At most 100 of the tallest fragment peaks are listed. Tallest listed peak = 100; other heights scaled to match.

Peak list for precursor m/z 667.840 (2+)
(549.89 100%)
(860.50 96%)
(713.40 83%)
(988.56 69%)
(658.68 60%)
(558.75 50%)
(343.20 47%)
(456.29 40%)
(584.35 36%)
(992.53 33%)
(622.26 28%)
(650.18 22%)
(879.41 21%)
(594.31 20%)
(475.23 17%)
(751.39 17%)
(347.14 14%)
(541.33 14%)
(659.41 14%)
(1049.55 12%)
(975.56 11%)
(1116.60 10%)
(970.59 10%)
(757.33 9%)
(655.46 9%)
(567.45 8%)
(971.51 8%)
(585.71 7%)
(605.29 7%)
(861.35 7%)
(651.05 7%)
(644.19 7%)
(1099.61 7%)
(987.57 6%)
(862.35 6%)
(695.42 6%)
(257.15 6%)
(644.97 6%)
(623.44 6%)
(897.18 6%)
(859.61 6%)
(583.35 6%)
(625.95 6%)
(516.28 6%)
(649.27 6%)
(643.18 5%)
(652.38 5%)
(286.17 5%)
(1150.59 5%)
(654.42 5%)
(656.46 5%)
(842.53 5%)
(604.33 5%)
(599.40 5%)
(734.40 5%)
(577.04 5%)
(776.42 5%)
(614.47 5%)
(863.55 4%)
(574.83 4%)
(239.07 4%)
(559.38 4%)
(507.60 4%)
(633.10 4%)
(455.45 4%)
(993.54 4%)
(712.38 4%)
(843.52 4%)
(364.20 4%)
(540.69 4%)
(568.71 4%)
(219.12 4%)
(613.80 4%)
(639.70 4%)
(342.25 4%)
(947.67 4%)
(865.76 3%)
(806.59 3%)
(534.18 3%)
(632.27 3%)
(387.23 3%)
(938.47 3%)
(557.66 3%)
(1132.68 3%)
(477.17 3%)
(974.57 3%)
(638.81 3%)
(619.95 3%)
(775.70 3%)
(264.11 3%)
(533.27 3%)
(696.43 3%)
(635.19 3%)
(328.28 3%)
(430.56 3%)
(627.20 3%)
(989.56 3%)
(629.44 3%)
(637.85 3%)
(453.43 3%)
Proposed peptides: {"FAQQFEQLGTR[Label:13C(6)15N(4)]": "99%"}
Modified residues: a heavy SILAC label on R11 | Formula: C53[13C]6H89N13[15N]4O18 | Calculated mass: 1333.6654 Da | Share of listed intensity explained: 70% | Bond coverage: 9 of 10 | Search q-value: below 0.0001 | Taxon: Staphylococcus aureus
Annotation: y2 at 286.17 | y3 at 343.20 | y4 at 456.29 | y5 at 584.35 | y6 at 713.40 | y7 at 860.50 | y8 at 988.56 | y9 at 1116.60 | y9^2 at 558.75 | b2 at 219.12 | b3 at 347.14 | b4 at 475.23 | b5 at 622.26 | b6 at 751.39 | b7 at 879.41 | b8 at 992.53 | b9 at 1049.55 | b10 at 1150.59 | y6-H2O at 695.42 | y7-H2O at 842.53 | y8-H2O at 970.59 | y9-H2O^2 at 549.89 | b5-H2O at 604.33 | b5-NH3 at 605.29 | b6-NH3 at 734.40 | b8-H2O at 974.57 | b8-NH3 at 975.56 | y10^2 or a5 at 594.31 | p-H2O^2 at 658.68 | b5 13C at 623.44 | y8 13C at 989.56 | b8 13C at 993.54

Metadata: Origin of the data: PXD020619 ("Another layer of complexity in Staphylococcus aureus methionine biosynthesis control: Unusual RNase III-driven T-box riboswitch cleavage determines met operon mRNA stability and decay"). The sample was prepared from Staphylococcus aureus subsp. aureus str. Newman. Digestion protease: trypsin. Fragment ions were generated by CID. Fragment tolerance: 0.5 m/z.